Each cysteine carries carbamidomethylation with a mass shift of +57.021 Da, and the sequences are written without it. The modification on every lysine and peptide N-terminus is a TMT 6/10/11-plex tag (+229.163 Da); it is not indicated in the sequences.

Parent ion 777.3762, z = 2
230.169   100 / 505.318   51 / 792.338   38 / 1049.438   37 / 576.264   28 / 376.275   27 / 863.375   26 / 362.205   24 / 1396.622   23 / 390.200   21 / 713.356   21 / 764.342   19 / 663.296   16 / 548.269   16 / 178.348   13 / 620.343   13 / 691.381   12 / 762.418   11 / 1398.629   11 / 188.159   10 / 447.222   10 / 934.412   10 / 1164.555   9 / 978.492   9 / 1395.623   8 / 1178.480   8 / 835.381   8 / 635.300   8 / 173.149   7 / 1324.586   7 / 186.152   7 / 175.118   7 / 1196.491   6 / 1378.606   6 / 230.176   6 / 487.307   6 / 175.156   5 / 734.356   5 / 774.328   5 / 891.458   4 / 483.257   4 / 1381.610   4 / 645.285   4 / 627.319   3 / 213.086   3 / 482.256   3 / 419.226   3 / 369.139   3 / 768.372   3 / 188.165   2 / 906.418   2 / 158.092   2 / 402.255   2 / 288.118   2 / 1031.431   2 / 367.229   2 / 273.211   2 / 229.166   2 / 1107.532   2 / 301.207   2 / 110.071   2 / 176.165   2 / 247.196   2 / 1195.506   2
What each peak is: 230.169 is tag ion, 288.118 is int(SEA), 362.205 is a1, 376.275 is y1, 390.200 is b1, 419.226 is a2, 447.222 is b2, 487.307 is y2-H2O, 505.318 is y2, 548.269 is a3, 576.264 is b3, 620.343 is y3, 635.300 is a4, 645.285 is b4-H2O, 663.296 is b4, 691.381 is y4, 762.418 is y5, 764.342 is a5, 768.372 is precursor-H2O^2, 774.328 is b5-H2O, 792.338 is b5, 835.381 is a6, 863.375 is b6, 891.458 is y6, 906.418 is a7, 934.412 is b7, 978.492 is y7, 1031.431 is b8-H2O, 1049.438 is b8, 1107.532 is y8, 1164.555 is y9, 1178.480 is b9
Putative peptide: CGESEAADEK (confidence 99%)
Molecular formula: C57[13C]8H106N14[15N]2O25S; Monoisotopic mass: 1552.7445 Da; Error: -4.3 ppm; Share of listed intensity explained: 74%; Backbone bonds with an ion: 9 of 9; Measured neutral mass: 1552.738 Da; Order not fixed by the main ion series: none

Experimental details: The study covers Homo sapiens and Mus musculus. Sample conditions: material: patient-derived xenograft tumor; clinical group: ER-positive breast cancer; fraction: 04. Proteins were digested with trypsin. The mass spectrometer used was LTQ Orbitrap, with HCD as the fragmentation method.